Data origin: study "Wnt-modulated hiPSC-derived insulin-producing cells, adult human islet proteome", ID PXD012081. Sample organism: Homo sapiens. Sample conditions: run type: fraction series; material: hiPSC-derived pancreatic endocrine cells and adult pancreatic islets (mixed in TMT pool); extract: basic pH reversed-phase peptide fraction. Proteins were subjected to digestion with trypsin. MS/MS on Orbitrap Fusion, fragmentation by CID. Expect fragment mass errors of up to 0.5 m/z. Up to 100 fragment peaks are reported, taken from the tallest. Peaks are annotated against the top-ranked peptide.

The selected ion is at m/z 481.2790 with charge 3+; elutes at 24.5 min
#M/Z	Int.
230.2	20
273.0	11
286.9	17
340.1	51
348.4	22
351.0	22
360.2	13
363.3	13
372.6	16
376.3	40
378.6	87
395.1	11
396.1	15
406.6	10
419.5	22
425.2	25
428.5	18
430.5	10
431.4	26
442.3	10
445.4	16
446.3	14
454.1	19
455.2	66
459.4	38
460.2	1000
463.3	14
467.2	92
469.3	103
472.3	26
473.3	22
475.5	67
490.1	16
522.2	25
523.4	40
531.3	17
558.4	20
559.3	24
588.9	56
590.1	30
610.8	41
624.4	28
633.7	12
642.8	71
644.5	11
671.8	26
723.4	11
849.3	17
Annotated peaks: 376.3 (y1), 523.4 (y2), 624.4 (y3), 460.2 (b6(2+)), 475.5 (prec-H2O(3+))
Call: [+229.1629]-RGEM[+15.9949]VTFK[+229.1629]
Confidence: very likely, 90%
Could also be: none close
Modifications: a TMT 6/10/11-plex tag on the N-terminus, oxidation on M4 and a TMT 6/10/11-plex tag on K8; Calculated mass: 1440.8165 Da; Matched intensity: 49%; Bonds covered: 3 of 7; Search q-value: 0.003; Observed mass: 1440.815 Da